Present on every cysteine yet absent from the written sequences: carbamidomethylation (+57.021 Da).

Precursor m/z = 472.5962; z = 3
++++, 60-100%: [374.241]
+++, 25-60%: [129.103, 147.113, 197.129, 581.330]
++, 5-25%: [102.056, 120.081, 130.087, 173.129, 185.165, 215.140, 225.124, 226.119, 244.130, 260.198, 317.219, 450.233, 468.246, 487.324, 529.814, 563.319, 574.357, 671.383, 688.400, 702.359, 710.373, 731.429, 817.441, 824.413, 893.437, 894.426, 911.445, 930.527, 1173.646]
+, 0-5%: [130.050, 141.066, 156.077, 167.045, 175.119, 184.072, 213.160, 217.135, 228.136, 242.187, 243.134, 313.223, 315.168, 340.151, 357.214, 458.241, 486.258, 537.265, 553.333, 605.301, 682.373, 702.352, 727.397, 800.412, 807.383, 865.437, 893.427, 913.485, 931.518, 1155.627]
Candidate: ELDKLENSLGGIK (confidence 0.99)
PTMs: none
Chemical formula: C61H106N16O22
Precursor error: +0.0 ppm
Share of listed intensity explained: 69%
Cleavages seen: 11 of 12
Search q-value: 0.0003
From protein: Small ribosomal subunit protein uS2 (rpsB, A0A176X538)
Species: Enterobacter cloacae
Residues whose order the peaks leave open: E1-L2
Ions assigned: 374.241 y4, 129.103 y1-H2O, 147.113 y1, 581.330 b5-H2O, 215.140 a2, 487.324 y5, 574.357 y6, 710.373 b6-H2O, 688.400 y7, 102.056 a1, 130.087 y1-NH3, 1173.646 y11, 244.130 internal DK, 817.441 y8, 468.246 b4-H2O, 911.445 b8-H2O, 930.527 y9, 824.413 b7-H2O, 260.198 y2, 317.219 y3, 225.124 b2-H2O, 529.814 y10(2+), 228.136 internal LGG, 243.134 b2, 357.214 y4-NH3, 340.151 b3-H2O, 486.258 b4, 800.412 y8-NH3, 315.168 internal NSL, 242.187 y2-H2O

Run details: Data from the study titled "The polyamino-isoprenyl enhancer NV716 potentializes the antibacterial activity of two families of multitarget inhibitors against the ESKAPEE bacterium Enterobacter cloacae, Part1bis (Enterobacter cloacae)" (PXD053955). Organism(s): Enterobacter cloacae. Conditions of this sample: strain: ATCC 23355; material: cell lysate; extract: streptavidin enrichment of click-labelled proteins. Protease for the digest: trypsin. The instrument in this experiment was Q Exactive Plus. Note that fragments of known charge are reported as if singly charged.